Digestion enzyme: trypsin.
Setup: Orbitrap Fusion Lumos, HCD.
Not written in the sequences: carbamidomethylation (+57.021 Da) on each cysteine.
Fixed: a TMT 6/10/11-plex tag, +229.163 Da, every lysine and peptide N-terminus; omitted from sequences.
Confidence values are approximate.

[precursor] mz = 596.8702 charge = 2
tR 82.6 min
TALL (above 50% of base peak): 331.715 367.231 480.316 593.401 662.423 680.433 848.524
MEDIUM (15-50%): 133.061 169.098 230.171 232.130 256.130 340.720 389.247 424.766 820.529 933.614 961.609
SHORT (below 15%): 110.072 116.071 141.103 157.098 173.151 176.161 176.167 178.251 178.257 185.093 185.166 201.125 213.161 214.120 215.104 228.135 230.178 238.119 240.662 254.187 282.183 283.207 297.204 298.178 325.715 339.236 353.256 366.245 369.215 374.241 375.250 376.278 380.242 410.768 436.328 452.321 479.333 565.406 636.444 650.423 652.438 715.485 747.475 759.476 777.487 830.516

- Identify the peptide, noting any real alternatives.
  HLISPALVN
ID confidence: near certain, 99%

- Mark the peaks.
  {"immonium H": 110.072, "y1": 133.061, "internal PA-CO": 141.103, "internal SP-CO": 157.098, "internal PA": 169.098, "internal SP": 185.093, "internal LV-CO": 185.166, "internal IS": 201.125, "internal LV": 213.161, "y2-H2O": 214.120, "y2-NH3": 215.104, "cleaved tag": 230.171, "y2": 232.130, "internal SPA-H2O": 238.119, "internal SPA": 256.130, "internal PAL": 282.183, "internal ISP": 298.178, "b4-H2O++": 331.715, "a1": 339.236, "b4++": 340.720, "b1": 367.231, "internal ISPA": 369.215, "b5-H2O++": 380.242, "b5++": 389.247, "b6++": 424.766, "a2": 452.321, "b2": 480.316, "a3": 565.406, "b3": 593.401, "a4": 652.438, "b4-H2O": 662.423, "b4": 680.433, "b5-H2O": 759.476, "b5": 777.487, "a6": 820.529, "b6-H2O": 830.516, "b6": 848.524, "a7": 933.614, "b7": 961.609}